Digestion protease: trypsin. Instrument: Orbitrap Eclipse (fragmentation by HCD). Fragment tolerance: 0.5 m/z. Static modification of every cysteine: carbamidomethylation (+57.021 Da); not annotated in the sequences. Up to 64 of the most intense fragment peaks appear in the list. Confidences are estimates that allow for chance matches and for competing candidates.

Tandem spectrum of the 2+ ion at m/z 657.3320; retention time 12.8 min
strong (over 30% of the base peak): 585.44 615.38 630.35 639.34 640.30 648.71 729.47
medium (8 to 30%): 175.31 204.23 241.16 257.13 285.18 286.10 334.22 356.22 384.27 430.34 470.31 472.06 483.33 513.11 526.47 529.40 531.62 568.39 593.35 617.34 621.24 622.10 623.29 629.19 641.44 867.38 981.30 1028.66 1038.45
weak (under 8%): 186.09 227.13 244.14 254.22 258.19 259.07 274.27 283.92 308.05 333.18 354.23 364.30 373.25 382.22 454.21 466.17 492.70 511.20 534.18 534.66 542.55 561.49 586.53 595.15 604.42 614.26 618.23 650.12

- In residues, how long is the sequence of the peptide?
  It contains 14 residues.

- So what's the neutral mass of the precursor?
  1312.649 Da, which is the difference m/z − 1.00728 multiplied by 2.

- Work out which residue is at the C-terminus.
  Arginine (R)

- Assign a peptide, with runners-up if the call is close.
  1. RELADAPGGGGGTR: very strong, 99%

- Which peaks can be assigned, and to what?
  175.31 -> y_1, 333.18 -> y_3, 373.25 -> y_4-NH3, 382.22 -> b_3-NH3, 430.34 -> y_5-NH3, 470.31 -> b_4, 561.49 -> y_7, 568.39 -> b_5-NH3, 585.44 -> b_5, 586.53 -> b_5 isotope, 639.34 -> b_6-NH3, 648.71 -> precursor-H2O 2+, 729.47 -> y_9, 867.38 -> b_9, 1028.66 -> y_12, 1038.45 -> b_12

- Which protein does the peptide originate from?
  Scaffold attachment factor B2 (Safb2, Q80YR5), residues 311 to 324 (not unique: other genes encoding it, 1).

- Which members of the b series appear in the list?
  b4, b5, b9 and b12.